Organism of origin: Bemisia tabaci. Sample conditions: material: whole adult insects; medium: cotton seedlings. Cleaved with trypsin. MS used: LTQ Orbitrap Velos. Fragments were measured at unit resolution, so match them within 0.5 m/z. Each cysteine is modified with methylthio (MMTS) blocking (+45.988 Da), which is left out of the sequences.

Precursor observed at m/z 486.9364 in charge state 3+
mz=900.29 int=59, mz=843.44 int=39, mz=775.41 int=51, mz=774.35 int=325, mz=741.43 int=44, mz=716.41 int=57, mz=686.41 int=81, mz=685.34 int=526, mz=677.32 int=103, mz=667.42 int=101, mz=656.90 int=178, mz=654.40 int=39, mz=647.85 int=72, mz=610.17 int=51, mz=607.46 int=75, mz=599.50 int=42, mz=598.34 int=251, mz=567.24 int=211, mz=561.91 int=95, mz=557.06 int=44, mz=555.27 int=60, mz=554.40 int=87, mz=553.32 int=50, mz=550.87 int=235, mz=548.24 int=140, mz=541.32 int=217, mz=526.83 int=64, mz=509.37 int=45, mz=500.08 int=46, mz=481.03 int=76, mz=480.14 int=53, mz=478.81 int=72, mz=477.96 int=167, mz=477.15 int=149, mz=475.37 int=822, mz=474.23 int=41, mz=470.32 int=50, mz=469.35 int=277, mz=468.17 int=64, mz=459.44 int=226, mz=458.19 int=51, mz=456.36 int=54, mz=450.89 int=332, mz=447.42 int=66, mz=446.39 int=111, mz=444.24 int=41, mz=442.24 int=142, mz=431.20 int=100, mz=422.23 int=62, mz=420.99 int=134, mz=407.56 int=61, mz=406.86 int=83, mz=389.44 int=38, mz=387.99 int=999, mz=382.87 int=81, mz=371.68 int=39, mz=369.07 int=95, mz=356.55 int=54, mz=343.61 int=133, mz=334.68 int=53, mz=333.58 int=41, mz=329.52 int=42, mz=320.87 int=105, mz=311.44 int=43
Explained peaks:
y(4) 548.24
y(5) +E 677.32
y(6) +P 774.35
y(6)++ 387.99
y(7)++ +S 431.20
y(9)++ +VG 509.37
b(4) 442.24
b(5) +V 541.32
b(6) +G 598.34
b(7) +S 685.34
b(7)++ 343.61
b(9)++ +PE 456.36
y(8)-H2O++ 450.89
b(8)-H2O++ 382.87
b(12)++ or y(12)-H2O++ 656.90
b(6) M+1 599.50
b(7) M+1 686.41
y(6) M+1 775.41
Top candidate: KVTIVGSPESQWK (confidence 99%)
Formula: C66H107N17O20; Theoretical neutral mass: 1457.7878 Da; Error: -0.3 ppm; Explained intensity: 46%; Backbone bonds with an ion: 6 of 12; Neutral mass: 1457.787 Da; Residues whose order the peaks leave open: K1-I4, S10-K13